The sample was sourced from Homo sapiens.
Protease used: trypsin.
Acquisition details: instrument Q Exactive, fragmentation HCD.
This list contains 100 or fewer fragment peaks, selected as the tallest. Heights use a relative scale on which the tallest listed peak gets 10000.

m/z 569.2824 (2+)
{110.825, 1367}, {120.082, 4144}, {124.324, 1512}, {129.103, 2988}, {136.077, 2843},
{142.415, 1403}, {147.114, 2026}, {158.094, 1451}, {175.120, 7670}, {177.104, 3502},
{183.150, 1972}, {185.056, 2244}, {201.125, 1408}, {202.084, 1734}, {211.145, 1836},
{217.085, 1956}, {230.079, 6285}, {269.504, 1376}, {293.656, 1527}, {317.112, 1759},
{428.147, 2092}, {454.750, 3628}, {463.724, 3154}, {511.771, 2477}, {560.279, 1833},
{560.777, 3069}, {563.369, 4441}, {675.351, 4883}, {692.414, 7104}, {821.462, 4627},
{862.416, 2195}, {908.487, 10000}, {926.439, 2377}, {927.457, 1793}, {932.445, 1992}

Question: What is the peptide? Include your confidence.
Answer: DNSEEFLKR
Probability correct: 99%
Competing matches: none close

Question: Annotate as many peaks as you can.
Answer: imm F 120.08 | y1-17 158.09 | y1 175.12 | a2 202.08 | int SE 217.09 | b2 230.08 | b3 317.11 | b4-18 428.15 | y7^2 454.75 | y8^2 511.77 | parent-18^2 560.28 | parent-17^2 560.78 | y4 563.37 | y5 692.41 | y6 821.46 | y7 908.49